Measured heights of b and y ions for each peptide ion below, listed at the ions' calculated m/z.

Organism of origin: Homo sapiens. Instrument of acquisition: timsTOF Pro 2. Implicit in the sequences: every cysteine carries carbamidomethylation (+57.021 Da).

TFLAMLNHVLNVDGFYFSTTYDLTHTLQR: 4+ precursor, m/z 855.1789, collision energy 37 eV
249.123 59 b2
362.207 43 b3
416.262 21 y3
434.754 95 y7++
492.267 55 y8++
517.309 84 y4
564.285 95 b5
570.815 84 b10++
573.799 19 y9++
624.323 38 y10++
627.837 100 b11++
654.368 76 y5
677.371 38 b6
718.362 40 y12++
755.416 43 y6
791.897 45 y13++
868.500 21 y7
873.428 40 y14++
928.471 17 b8
946.963 100 y15++
975.473 57 y16++
983.527 81 y8
1027.539 59 b9
1032.987 36 y17++
1086.035 41 b19++
1139.542 38 y19++
1140.623 34 b10
1146.590 34 y9
1196.084 38 y20++
1247.638 19 y10
1254.666 38 b11
1348.686 38 y11
1353.735 21 b12
1435.718 67 y12
1582.786 43 y13

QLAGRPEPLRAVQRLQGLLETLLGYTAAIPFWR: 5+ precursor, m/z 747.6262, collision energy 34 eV
303.163 100 y4++
430.742 18 y7++
605.319 89 y4
718.404 39 y5
789.441 26 y6
860.478 39 y7
932.522 47 y16++
962.542 19 b9

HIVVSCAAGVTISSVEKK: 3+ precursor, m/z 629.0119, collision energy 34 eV
251.150 37 b2
339.195 24 y6++
348.679 100 b6++
350.219 83 b3
384.197 12 b7++
395.737 16 y7++
404.250 83 y3
446.261 43 y8++
448.226 13 b9++
449.287 80 b4
495.795 56 y9++
503.319 28 y4
524.306 30 y10++
536.319 11 b5
559.824 32 y11++
590.351 91 y5
677.383 67 y6
696.350 47 b6
767.387 48 b7
790.467 14 y7
838.424 26 b8
891.515 27 y8
895.445 50 b9
990.583 11 y9
994.514 78 b10
1047.604 46 y10